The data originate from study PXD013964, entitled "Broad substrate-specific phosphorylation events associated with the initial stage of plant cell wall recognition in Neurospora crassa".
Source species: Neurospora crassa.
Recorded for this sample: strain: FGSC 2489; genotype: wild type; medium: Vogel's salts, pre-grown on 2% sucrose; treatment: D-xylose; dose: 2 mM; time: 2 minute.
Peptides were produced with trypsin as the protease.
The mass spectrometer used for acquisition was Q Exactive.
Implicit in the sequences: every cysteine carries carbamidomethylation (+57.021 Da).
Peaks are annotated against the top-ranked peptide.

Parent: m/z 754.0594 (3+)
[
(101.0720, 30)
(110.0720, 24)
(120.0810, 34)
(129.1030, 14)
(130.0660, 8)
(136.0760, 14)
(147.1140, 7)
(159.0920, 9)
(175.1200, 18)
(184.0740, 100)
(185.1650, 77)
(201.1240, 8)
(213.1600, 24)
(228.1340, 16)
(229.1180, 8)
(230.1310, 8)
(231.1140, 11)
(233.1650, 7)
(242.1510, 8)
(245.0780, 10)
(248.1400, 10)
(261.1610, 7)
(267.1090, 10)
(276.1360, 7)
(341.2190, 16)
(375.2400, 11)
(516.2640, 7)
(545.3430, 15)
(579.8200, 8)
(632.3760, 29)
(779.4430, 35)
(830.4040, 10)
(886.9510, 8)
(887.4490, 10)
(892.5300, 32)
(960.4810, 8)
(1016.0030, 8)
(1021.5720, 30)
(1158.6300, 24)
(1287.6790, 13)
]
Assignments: 101.0720 is imm Q; 110.0720 is imm H; 120.0810 is imm F; 175.1200 is y1; 185.1650 is a2; 201.1240 is internal-LS; 213.1600 is b2; 228.1340 is internal-VQ; 229.1180 is internal-LD; 233.1650 is internal-FL-CO; 245.0780 is internal-DE; 248.1400 is internal-QF-CO; 261.1610 is internal-FL; 267.1090 is internal-EH; 276.1360 is internal-QF; 341.2190 is b3; 375.2400 is y3; 545.3430 is y5; 579.8200 is y10 2+; 632.3760 is y6; 779.4430 is y7; 830.4040 is y14 2+; 886.9510 is y15 2+; 887.4490 is y15 2+ iso1; 892.5300 is y8; 960.4810 is y16 2+; 1016.0030 is y17-NH3 2+; 1021.5720 is y9; 1158.6300 is y10; 1287.6790 is y11
Assignment: IVQFLDEQEHELFSGILSR
Probability: 99%
Elemental formula: C102H158N26O32 | Calculated monoisotopic mass: 2259.1535 Da | Share of listed intensity explained: 75% | Bond coverage: 13 of 18 | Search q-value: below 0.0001 | Protein: Protein-lysine N-methyltransferase EFM4 (EFM4, Q7RWU0) | Residues: 64-82 | Precursor neutral mass: 2259.156 Da